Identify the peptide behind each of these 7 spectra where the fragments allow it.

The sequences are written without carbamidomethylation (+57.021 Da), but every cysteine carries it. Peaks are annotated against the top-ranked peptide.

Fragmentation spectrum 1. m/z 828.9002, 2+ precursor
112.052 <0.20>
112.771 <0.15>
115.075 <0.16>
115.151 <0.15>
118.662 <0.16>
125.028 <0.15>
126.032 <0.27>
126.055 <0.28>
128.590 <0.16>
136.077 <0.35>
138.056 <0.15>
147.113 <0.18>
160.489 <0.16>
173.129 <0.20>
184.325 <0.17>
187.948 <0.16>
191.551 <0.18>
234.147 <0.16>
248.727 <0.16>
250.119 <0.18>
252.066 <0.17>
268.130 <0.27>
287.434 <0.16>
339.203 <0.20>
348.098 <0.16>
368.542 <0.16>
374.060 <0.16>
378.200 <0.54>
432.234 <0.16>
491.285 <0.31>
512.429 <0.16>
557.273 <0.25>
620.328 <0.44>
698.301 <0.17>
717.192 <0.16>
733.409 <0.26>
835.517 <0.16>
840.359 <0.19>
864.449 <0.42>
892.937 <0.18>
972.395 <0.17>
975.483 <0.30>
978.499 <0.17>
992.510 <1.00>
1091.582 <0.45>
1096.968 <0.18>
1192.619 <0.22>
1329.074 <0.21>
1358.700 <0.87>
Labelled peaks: {"147.11": "y(1) +K", "234.15": "y(2) +S", "378.20": "y(4) +GS", "491.29": "y(5) +L", "620.33": "y(6) +E", "733.41": "y(7) +I", "864.45": "y(8) +M", "992.51": "y(9) +Q", "1091.58": "y(10) +V", "1192.62": "y(11) +T", "975.48": "y(9)-NH3", "1358.70": "y(13)-H3PO4", "173.13": "a(2)", "557.27": "PTVQM internal"}
ID: SLS(ph)PTVQMIELGSSK
Confidence in the match: 90%
Runners-up: S(ph)LSPTVQMIELGSSK (5%)
The doubt is over which residue is modified.

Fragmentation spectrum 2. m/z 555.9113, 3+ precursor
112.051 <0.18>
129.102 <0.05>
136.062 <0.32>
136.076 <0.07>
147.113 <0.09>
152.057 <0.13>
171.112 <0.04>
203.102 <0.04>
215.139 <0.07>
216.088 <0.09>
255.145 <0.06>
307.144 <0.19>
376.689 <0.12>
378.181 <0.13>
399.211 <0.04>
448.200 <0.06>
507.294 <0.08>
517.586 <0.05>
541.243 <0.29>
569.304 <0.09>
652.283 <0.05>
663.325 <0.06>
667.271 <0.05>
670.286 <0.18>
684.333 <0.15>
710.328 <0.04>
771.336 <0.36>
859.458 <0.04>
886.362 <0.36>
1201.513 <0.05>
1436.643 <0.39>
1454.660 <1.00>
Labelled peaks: {"147.11": "y(1) +K", "307.14": "y(2) +C", "378.18": "y(3) +A", "541.24": "y(4) +Y", "670.29": "y(5) +E", "771.34": "y(6) +T", "886.36": "y(7) +D", "171.11": "b(2) +IG", "448.20": "b(8) 2+", "129.10": "y(1)-H2O", "1454.66": "y(13)-H3PO4", "569.30": "b(6)-H3PO4", "399.21": "b(8)-H3PO4 2+", "136.08": "immonium Y"}
ID: IGS(ph)KSNLDTEYACK
Confidence in the match: 65%
Runners-up: IGSKS(ph)NLDTEYACK (35%)
The doubt is over which residue is modified.

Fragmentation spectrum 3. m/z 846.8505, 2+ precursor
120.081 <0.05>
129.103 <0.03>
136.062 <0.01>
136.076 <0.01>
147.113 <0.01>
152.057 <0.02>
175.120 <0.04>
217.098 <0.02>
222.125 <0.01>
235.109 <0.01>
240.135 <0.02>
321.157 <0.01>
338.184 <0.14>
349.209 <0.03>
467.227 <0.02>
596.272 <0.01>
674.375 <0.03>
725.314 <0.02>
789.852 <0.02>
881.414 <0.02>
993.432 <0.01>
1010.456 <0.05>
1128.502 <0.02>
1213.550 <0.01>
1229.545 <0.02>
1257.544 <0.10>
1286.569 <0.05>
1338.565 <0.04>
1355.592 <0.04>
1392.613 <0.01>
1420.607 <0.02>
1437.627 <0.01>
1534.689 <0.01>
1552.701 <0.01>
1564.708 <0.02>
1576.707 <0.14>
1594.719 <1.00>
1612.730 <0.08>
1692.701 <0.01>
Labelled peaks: {"175.12": "y(1) +R", "338.18": "y(2) +Y", "467.23": "y(3) +E", "596.27": "y(4) +E", "725.31": "y(5) +E", "881.41": "y(6) +R", "1010.46": "y(7) +E", "1286.57": "y(9) +FE", "240.14": "b(2) +(pyro)-QK", "321.16": "y(2)-NH3", "993.43": "y(7)-NH3", "1355.59": "y(10)-H3PO4", "222.13": "b(2)-H2O", "1128.50": "b(9)-H3PO4", "1257.54": "b(10)-H3PO4", "1420.61": "b(11)-H3PO4", "1692.70": "precursor", "120.08": "immonium F", "136.08": "immonium Y"}
ID: (pyro)-QKS(ph)FEEREEEYR
Confidence in the match: 99%

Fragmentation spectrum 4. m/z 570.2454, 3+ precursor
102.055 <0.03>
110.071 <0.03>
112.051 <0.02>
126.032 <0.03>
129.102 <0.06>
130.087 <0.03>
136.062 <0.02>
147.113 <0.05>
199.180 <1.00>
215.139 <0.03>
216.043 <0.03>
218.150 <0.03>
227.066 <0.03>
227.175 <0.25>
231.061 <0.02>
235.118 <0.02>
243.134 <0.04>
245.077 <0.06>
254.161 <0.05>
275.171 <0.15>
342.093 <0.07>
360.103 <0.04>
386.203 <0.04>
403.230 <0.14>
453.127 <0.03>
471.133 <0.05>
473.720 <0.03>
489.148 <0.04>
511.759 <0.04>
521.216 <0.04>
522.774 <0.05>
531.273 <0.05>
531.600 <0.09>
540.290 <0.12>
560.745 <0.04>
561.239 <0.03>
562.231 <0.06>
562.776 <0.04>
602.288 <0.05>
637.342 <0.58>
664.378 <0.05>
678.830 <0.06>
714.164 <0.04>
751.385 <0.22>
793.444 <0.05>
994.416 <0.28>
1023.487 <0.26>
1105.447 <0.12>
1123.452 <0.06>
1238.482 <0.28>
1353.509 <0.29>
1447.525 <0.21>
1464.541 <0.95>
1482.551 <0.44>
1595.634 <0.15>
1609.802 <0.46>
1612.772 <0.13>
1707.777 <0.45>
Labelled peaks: {"147.11": "y(1) +K", "218.15": "y(2) +A", "275.17": "y(3) +G", "403.23": "y(4) +Q", "540.29": "y(5) +H", "637.34": "y(6) +P", "751.39": "y(7) +N", "994.42": "y(8) +Y(ph)", "1123.45": "y(9) +E", "562.23": "y(9) 2+", "1238.48": "y(10) +D", "1353.51": "y(11) +D", "1482.55": "y(12) +E", "1595.63": "y(13) +I", "227.18": "b(2) +LI", "129.10": "y(1)-H2O", "130.09": "y(1)-NH3", "386.20": "y(4)-NH3", "1105.45": "y(9)-H2O", "1464.54": "y(12)-H2O", "199.18": "a(2)", "215.14": "IE-CO internal", "227.07": "ED-H2O internal", "231.06": "DD internal", "235.12": "PH internal", "243.13": "IE internal", "245.08": "ED internal", "342.09": "EDD-H2O internal", "360.10": "EDD internal", "489.15": "EDDE internal", "102.06": "immonium E", "110.07": "immonium H", "216.04": "immonium Y(ph)"}
ID: LIEDDEY(ph)NPHQGAK
Confidence in the match: 99%

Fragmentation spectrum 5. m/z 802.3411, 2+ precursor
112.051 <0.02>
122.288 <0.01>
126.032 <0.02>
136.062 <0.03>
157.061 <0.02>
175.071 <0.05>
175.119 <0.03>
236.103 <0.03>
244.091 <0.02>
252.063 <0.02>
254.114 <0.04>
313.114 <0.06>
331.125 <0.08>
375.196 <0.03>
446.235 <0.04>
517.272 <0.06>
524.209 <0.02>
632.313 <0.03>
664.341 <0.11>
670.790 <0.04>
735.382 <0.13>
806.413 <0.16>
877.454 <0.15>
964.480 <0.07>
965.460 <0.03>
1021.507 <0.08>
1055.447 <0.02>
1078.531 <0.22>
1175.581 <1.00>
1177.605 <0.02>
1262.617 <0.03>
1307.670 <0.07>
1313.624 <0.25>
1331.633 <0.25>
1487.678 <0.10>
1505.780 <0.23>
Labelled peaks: {"175.12": "y(1) +R", "375.20": "y(3) +AE", "446.24": "y(4) +A", "517.27": "y(5) +A", "664.34": "y(6) +F", "735.38": "y(7) +A", "806.41": "y(8) +A", "877.45": "y(9) +A", "964.48": "y(10) +S", "1021.51": "y(11) +G", "1078.53": "y(12) +G", "1175.58": "y(13) +P", "1262.62": "y(14) +S", "175.07": "b(2) +SS", "1331.63": "y(15)-H3PO4", "157.06": "b(2)-H2O", "244.09": "b(3)-H3PO4", "331.13": "b(4)-H3PO4"}
ID: SSS(ph)SPGGSAAAFAAAER
Confidence in the match: 70%
Runners-up: SSSS(ph)PGGSAAAFAAAER (20%)
The doubt is over which residue is modified.

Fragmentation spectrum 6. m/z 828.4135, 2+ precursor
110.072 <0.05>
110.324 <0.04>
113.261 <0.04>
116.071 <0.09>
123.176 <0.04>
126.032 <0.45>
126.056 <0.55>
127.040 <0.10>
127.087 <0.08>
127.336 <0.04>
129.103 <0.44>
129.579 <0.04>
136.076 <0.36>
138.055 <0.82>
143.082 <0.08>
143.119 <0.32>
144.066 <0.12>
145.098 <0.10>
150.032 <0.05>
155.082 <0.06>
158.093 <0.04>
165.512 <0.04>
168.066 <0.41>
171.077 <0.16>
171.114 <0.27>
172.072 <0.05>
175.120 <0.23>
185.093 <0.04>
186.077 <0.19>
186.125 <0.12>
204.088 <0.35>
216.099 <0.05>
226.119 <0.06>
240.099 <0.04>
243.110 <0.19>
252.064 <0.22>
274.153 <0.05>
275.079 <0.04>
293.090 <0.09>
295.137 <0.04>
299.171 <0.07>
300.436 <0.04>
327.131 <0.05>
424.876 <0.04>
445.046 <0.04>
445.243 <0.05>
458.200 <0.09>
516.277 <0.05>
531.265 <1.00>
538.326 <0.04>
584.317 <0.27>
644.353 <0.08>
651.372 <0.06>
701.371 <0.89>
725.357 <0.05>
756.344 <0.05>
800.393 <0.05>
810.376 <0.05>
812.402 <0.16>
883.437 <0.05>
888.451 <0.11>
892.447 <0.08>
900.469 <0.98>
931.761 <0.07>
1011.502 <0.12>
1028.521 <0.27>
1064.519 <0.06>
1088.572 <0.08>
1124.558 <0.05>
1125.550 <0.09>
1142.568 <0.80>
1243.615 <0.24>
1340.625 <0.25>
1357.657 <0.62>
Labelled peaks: {"175.12": "y(1) +R", "531.27": "y(5)", "644.35": "y(6) +I", "701.37": "y(7) +G", "900.47": "y(9) +AQ", "1028.52": "y(10) +Q", "1142.57": "y(11) +N", "1243.62": "y(12) +T", "1357.66": "y(13) +N", "171.11": "b(2) +GI", "299.17": "b(3) +Q", "158.09": "y(1)-NH3", "812.40": "y(8)-NH3", "883.44": "y(9)-NH3", "1011.50": "y(10)-NH3", "1340.63": "y(13)-NH3", "810.38": "b(8)-NH3", "143.12": "a(2)", "172.07": "GN internal", "216.10": "NT internal", "243.11": "QN internal", "458.20": "QNTN internal"}
ID: GIQNTNQAQGIGNANR
Confidence in the match: 99%

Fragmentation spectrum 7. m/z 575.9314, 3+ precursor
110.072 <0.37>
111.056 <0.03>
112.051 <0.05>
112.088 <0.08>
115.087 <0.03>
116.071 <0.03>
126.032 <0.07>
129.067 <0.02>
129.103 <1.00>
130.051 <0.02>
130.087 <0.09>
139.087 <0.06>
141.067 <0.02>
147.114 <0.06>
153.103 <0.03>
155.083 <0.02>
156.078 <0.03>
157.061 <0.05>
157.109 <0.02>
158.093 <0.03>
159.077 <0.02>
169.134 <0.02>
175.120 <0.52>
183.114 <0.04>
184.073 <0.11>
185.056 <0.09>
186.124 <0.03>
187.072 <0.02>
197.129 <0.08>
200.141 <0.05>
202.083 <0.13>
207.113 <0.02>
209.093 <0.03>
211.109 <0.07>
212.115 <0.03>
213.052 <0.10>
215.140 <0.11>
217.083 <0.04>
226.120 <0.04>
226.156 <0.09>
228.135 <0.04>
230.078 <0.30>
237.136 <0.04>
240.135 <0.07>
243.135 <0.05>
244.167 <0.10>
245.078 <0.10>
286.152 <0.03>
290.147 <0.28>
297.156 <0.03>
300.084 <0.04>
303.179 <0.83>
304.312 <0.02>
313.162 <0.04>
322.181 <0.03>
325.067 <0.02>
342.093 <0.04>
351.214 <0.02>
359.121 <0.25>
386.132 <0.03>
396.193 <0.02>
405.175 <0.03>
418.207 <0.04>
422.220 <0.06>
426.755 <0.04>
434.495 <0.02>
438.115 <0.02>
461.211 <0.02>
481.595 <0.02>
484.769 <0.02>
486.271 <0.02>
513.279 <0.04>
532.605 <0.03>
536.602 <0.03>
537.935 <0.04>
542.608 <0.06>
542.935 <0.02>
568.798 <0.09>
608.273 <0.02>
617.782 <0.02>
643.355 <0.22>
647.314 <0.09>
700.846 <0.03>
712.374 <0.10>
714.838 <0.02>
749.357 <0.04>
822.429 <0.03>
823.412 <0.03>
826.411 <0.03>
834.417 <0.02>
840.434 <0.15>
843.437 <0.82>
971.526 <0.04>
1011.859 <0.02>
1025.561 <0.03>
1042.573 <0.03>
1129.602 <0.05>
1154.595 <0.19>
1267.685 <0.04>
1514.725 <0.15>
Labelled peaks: {"175.12": "y(1) +R", "290.15": "y(2) +D", "405.18": "y(3) +D", "647.31": "y(5) +NK", "843.44": "y(7) +PV", "422.22": "y(7) 2+", "971.53": "y(8) +K", "486.27": "y(8) 2+", "1042.57": "y(9) +A", "1129.60": "y(10) +S", "228.14": "b(2) +LN", "157.11": "y(1)-H2O", "158.09": "y(1)-NH3", "826.41": "y(7)-NH3", "513.28": "y(9)-NH3 2+", "700.85": "y(13)-H3PO4 2+", "1514.73": "y(14)-H3PO4", "211.11": "b(2)-NH3", "297.16": "b(3)-H3PO4", "200.14": "a(2)", "112.09": "immonium R-NH3", "212.12": "b(2)-NH3 isotope"}
ID: LNS(ph)SDSAKPVNKDDR
Confidence in the match: 80%
Runners-up: LNSS(ph)DSAKPVNKDDR (15%)
The doubt is over which residue is modified.

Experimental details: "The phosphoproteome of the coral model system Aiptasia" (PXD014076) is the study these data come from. The sample was sourced from Exaiptasia diaphana. Urea lysis, FASP trypsin/Lys-C digestion, high pH reversed-phase fractionation, TiO2 phosphopeptide enrichment, nanoLC on C18 with Q Exactive HF (DDA) or Orbitrap Fusion Lumos (DIA). The protease used was trypsin. The peak lists were processed by MaxQuant, which moves fragments of known charge to their 1+ m/z.